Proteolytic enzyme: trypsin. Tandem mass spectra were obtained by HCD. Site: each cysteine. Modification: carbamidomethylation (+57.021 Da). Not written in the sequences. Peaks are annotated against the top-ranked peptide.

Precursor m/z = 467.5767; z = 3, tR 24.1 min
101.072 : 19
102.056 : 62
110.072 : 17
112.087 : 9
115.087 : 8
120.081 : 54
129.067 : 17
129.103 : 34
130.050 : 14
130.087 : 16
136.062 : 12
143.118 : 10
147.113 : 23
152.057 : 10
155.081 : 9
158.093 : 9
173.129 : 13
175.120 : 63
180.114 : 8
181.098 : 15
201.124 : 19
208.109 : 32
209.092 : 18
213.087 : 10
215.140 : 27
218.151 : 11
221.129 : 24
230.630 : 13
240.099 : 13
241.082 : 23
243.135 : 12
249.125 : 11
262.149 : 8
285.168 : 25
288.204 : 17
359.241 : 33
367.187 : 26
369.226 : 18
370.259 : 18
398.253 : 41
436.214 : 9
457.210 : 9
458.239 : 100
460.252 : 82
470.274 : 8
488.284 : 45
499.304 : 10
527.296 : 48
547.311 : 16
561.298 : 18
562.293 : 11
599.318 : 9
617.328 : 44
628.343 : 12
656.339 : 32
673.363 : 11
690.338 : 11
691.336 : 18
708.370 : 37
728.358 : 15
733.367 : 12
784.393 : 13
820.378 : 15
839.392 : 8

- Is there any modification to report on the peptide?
  No.

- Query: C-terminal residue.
  R = arginine.

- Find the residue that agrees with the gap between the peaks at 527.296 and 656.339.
  It works out to 129.043, which fits glutamate (E) (residue mass 129.043).

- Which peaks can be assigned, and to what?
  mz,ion
175.120,y1+ +R
288.204,y2+ +L
359.241,y3+ +A
488.284,y4+ +E
617.328,y5+ +E
285.168,b2+ +RQ
398.253,b3+ +L
527.296,b4+ +E
656.339,b5+ +E
784.393,b6+ +Q
158.093,y1-NH3+
470.274,y4-H2O+
599.318,y5-H2O+
728.358,y6-NH3+
370.259,a3+
499.304,a4+
628.343,a5+
101.072,immonium Q
102.056,immonium E
112.087,immonium R-NH3

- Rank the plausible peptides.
  RQLEEQEEALR
Estimated confidence: high, 99%
Lower-ranked matches: n/a

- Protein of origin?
  Death-inducer obliterator 1 (DIDO1, Q9BTC0), residues 1491 to 1501.

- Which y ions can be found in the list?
  y1, y2, y3, y4 and y5.